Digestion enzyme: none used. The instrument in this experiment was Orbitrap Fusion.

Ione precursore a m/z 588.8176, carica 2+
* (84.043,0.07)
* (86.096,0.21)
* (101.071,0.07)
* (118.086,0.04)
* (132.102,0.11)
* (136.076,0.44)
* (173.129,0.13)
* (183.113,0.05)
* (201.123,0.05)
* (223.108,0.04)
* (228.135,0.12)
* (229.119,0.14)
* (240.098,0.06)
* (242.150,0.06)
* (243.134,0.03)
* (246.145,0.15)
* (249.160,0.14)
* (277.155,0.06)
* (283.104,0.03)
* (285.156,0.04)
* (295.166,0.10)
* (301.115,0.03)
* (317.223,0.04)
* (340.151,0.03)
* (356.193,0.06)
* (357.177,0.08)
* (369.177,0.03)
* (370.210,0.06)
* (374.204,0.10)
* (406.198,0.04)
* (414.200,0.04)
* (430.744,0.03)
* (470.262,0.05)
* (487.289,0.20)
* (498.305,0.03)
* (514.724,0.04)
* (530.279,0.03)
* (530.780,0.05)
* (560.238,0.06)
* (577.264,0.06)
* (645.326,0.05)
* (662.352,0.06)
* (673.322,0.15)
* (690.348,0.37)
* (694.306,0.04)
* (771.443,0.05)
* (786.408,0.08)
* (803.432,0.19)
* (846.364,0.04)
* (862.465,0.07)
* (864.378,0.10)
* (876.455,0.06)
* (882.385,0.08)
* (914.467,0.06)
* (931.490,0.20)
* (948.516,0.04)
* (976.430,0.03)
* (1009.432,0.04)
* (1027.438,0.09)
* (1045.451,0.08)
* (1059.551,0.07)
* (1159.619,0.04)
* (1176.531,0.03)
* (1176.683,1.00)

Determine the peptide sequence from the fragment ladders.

At charge 2+, a precursor m/z of 588.8176 gives a neutral mass of 1175.621 Da.

Here is the y series, read from the C-terminus and starting from water plus a proton (19.018):
y1 118.086: +99.068 = V
y2 246.145: +128.059 = Q
y3 374.204: +128.059 = Q
y4 487.289: +113.085 = L/I
y 771.443: +284.154 = possibly Q + R
How far from the last y ion to MH+? 405.18 = an unassigned stretch

b series, reading in from the N-terminus, initial value a proton (1.007):
b2 277.155: +276.148 = possibly L/I + Y
b3 406.198: +129.043 = E
b5 577.264: +171.066 = possibly G + N
b6 690.348: +113.084 = L/I
b7 803.432: +113.084 = L/I
b8 931.490: +128.058 = Q
b9 1059.551: +128.061 = Q
MH+ less water exceeds the last b ion by 99.07, corresponding to V

That gives [276.148 Da]E[171.066 Da]LLQQV; these steps do not settle the rest. I and L are not distinguished.

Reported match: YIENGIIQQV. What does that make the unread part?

The gap of 276.148 is YI, calculated 276.147.
The gap of 171.066 is NG, calculated 171.064.
Calculated mass 1175.619 Da; observed 1175.621 Da.

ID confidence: confident, 99%
Fragment ions:
- 86.096: imm L/I
- 101.071: imm Q
- 118.086: y_1
- 136.076: imm Y
- 228.135: y_2-H2O
- 229.119: y_2-NH3
- 242.150: internal IQ
- 243.134: internal IE
- 246.145: y_2
- 249.160: a_2
- 277.155: b_2
- 283.104: internal ENG-H2O
- 285.156: internal NGI
- 301.115: internal ENG
- 356.193: y_3-H2O
- 357.177: y_3-NH3
- 370.210: internal IQQ
- 374.204: y_3
- 406.198: b_3
- 414.200: internal IENG
- 470.262: y_4-NH3
- 487.289: y_4
- 560.238: b_5-NH3
- 577.264: b_5
- 662.352: a_6
- 673.322: b_6-NH3
- 690.348: b_6
- 771.443: y_7
- 786.408: b_7-NH3
- 803.432: b_7
- 914.467: b_8-NH3
- 931.490: b_8
- 1059.551: b_9
Apparently also in the isolation window: SLYSDQTSYL, 2+, precursor 588.78. Ions: y_1 132.102, b_2 201.123, y_2 295.166, b_6 694.306, b_8 882.385, y_8 976.430, b_9 1045.451